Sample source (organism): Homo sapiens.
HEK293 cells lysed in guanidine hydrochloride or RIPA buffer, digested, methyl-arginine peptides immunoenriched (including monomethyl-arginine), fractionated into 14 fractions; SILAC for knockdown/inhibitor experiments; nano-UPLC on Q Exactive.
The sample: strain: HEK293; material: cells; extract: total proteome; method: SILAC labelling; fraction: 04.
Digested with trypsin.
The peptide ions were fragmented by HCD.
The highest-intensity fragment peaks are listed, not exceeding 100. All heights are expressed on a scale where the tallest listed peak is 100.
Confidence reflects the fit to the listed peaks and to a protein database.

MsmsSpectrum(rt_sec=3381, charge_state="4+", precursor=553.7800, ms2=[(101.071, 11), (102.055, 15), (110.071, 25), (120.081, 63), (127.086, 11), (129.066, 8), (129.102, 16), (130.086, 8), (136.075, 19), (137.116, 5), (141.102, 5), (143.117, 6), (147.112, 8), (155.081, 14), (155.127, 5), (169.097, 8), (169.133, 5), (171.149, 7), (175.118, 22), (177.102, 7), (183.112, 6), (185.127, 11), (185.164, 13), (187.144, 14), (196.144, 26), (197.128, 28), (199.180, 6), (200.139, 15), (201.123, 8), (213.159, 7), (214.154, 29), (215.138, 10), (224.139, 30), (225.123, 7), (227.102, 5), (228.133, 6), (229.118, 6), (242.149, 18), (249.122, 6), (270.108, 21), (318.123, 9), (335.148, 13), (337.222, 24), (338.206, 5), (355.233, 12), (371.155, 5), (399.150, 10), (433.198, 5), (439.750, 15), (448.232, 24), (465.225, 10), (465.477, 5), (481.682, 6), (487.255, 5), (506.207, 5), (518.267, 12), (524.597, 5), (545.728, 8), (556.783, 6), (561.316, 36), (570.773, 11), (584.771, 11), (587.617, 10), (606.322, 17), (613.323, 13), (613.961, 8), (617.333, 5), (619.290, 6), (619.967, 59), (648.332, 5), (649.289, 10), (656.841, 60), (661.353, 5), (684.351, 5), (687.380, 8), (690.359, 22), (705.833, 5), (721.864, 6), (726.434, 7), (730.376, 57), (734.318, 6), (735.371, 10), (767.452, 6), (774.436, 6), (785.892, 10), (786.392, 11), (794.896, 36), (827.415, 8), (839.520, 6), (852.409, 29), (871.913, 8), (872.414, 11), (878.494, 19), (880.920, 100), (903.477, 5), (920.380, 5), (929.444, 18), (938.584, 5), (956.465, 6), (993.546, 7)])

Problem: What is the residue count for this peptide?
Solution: Peptide length = 18 residues.

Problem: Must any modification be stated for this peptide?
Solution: Yes. Mods: carbamidomethylation on C17.

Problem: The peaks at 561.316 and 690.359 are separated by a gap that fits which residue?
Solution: The interval measures 129.043 and matches glutamate (E), residue mass 129.043.

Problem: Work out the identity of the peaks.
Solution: a1 101.07, Imm-E 102.06, Imm-H 110.07, Imm-F 120.08, int PG-CO 127.09, int PG 155.08, y1 175.12, int SL-H2O 183.11, int SL 201.12, a2 214.15, b2-H2O 224.14, b2-NH3 225.12, b2 242.15, int PGD 270.11, y2-NH3 318.12, y2 335.15, b3-H2O 337.22, b3-NH3 338.21, b3 355.23, int PGDE 399.15, y3 448.23, y15⁴⁺ 465.23, y15⁴⁺ iso1 465.48, y11³⁺ 487.26, y8²⁺ 556.78, y4 561.32, y14³⁺ 587.62, b6-H2O 606.32, y9²⁺ 613.32, y15³⁺ 619.97, y10-NH3²⁺ 648.33, y10²⁺ 656.84, b12-H2O²⁺ 684.35, y5 690.36, y11-NH3²⁺ 721.86, y11²⁺ 730.38, b7-H2O 735.37, y12-H2O²⁺ 785.89, y12-H2O²⁺ iso1 786.39, y12²⁺ 794.90, y6 827.42, y13²⁺ 852.41, y14-H2O²⁺ 871.91, y14-NH3²⁺ 872.41, y14²⁺ 880.92, y15²⁺ 929.44, y7 956.47

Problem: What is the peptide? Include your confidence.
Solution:
1) QLLPGDEFSLREHELLC[Carbamidomethyl]R - strong